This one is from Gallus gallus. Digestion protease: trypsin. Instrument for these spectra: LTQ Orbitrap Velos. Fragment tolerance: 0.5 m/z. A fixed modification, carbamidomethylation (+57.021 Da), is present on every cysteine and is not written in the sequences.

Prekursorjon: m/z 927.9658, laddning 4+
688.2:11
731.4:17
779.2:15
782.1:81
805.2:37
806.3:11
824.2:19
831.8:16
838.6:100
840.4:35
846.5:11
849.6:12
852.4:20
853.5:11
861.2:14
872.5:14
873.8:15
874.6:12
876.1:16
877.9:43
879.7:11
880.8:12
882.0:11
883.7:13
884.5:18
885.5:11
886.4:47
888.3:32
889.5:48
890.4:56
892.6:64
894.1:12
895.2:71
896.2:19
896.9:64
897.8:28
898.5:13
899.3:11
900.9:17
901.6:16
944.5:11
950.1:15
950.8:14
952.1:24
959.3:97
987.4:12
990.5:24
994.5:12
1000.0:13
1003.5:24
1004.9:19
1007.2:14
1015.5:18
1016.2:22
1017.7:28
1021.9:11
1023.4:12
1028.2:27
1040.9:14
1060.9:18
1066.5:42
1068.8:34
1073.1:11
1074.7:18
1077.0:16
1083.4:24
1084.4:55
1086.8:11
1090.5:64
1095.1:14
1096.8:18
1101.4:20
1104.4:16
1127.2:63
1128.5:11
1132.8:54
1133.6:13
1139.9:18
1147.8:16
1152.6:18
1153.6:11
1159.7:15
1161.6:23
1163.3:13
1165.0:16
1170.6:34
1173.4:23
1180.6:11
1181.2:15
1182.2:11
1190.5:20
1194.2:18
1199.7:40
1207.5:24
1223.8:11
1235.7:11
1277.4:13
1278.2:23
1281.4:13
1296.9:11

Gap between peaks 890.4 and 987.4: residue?
A residue mass of 97.1, that of proline (P), matches the observed gap of 97.0.

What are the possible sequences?
ISIQADLHVDM(ox)GPDGNLQLLTSACRPTVQAQSTR (0.98)

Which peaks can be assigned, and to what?
890.4 [y8+] | 987.4 [y9+] | 782.1 [y14++] | 838.6 [y15++] | 959.3 [y17++] | 1015.5 [y18++] | 805.2 [y22+++] | 1235.7 [y23++] | 1066.5 [y29+++] | 1132.8 [y31+++] | 1170.6 [y32+++] | 840.4 [b16++] | 896.9 [b17++] | 1017.7 [b19++]

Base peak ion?
The peak at m/z 838.6 is y15++: the last 15 residues (LTSACRPTVQAQSTR), charge 2+.